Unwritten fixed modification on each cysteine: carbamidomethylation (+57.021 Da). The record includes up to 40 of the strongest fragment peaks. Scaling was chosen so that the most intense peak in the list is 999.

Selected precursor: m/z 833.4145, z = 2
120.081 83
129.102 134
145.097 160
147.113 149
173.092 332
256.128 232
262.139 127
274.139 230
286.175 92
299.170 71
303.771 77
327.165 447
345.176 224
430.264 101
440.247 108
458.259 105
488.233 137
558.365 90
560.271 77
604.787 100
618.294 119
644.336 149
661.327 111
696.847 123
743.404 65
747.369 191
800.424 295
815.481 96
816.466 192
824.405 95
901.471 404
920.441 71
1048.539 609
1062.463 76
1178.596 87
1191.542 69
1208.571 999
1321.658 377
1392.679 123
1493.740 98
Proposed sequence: TATALCFTGVRPEDK, confident
Precursor error: -2.9 ppm; Bond coverage: 12 of 14; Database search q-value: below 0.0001; Source protein: 60S ribosomal protein L7a (LOC116298215, A0A6P8I3M9); Position in protein: 198-212
Fragment annotation: 147.113 = y1, 262.139 = y2, 488.233 = y4, 644.336 = y5, 743.404 = y6, 800.424 = y7, 901.471 = y8, 1048.539 = y9, 1208.571 = y10, 604.787 = y10 2+, 1321.658 = y11, 661.327 = y11 2+, 1392.679 = y12, 696.847 = y12 2+, 1493.740 = y13, 747.369 = y13 2+, 173.092 = b2, 274.139 = b3, 345.176 = b4, 458.259 = b5, 618.294 = b6, 1178.596 = b11, 129.102 = y1-H2O, 1191.542 = y10-NH3, 256.128 = b3-H2O, 327.165 = b4-H2O, 440.247 = b5-H2O, 145.097 = a2, 430.264 = a5, 824.405 = precursor-H2O 2+, 286.175 = internal-TAL, 120.081 = immonium F

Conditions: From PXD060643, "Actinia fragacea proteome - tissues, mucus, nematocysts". The biological material was derived from Actinia fragacea. Sample conditions: material: nematocysts; extract: SDT buffer protein extract, trypsin digest. The digest was prepared with trypsin. The experiment used Q Exactive HF as its mass spectrometer.